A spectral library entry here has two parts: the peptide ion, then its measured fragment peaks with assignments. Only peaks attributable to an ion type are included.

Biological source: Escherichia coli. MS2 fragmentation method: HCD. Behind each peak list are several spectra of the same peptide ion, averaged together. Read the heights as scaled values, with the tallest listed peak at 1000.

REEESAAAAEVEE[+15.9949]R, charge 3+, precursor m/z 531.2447
115.087: 106 AA-28 internal
143.082: 108 AA internal
173.092: 105 AE-28 internal
175.119: 231 y1
201.087: 200 AE internal
320.157: 191 y2
342.651: 113 b6-18^2
387.176: 167 b7^2
422.693: 96 b8^2
449.199: 361 y3
548.268: 644 y4
613.258: 239 b5-18
631.266: 239 b5
659.299: 129 y5-18
674.312: 165 a6
677.311: 687 y5
702.306: 828 b6
745.347: 199 a7
748.348: 750 y6
773.343: 1000 b7
816.386: 158 a8
819.385: 417 y7
844.378: 453 b8
890.421: 162 y8
915.419: 145 b9
1044.464: 93 b10
Assignment confidence: secure

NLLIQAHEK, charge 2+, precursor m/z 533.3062
110.071: 92 imm. H
129.102: 187 y1-18
130.086: 58 y1-17
147.113: 126 y1
200.139: 1000 a2
228.134: 415 b2
267.108: 49 HE internal
341.218: 255 b3
413.213: 173 y3
484.251: 157 y4
594.299: 60 y5-18
595.285: 102 y5-17
612.309: 218 y5
725.393: 532 y6
838.477: 598 y7
Assignment confidence: secure

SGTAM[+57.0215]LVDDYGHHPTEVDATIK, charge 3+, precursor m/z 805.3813
246.108: 52 b3
260.197: 85 y2
432.281: 166 y4
487.264: 79 y9^2
546.788: 85 y10-18^2
547.299: 68 y10-18^2 M+1
555.792: 171 y10^2
734.362: 173 y13^2
849.390: 156 y15^2
876.465: 70 y8
898.924: 123 y16^2
955.475: 215 y17^2
973.519: 1000 y9
1110.577: 93 y10
Assignment confidence: secure

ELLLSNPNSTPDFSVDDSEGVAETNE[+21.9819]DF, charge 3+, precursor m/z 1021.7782
120.081: 1000 imm. F
166.086: 710 y1
213.087: 430 PD internal
215.139: 461 a2
216.098: 221 TN internal
227.176: 126 LL internal
235.108: 180 FS internal
243.134: 791 b2
281.112: 416 y2
338.207: 292 b3-18
345.140: 156 ETN internal
356.218: 734 b3
360.154: 160 PDF internal
451.291: 157 b4-18
469.302: 162 b4
538.323: 127 b5-18
546.180: 133 y4
647.228: 315 y5
670.377: 153 b6
776.266: 220 y6
847.306: 677 y7
1003.398: 449 y9
1051.540: 130 b10-18
1132.437: 159 y10
1219.471: 246 y11
1334.498: 193 y12
1449.525: 478 y13
1548.590: 137 y14
Assignment confidence: secure

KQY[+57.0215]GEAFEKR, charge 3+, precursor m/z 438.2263
102.055: 382 imm. E
120.081: 1000 b2-18^2
136.076: 384 imm. Y
175.119: 350 y1
187.071: 171 GE internal
240.134: 108 b2-17
290.166: 167 y4^2
303.213: 274 y2
325.684: 169 y5^2
432.259: 359 y3
477.246: 115 b3
534.271: 72 b4
579.324: 322 y4
650.360: 250 y5
663.309: 188 b5
734.348: 97 b6
836.423: 104 y7
Assignment confidence: secure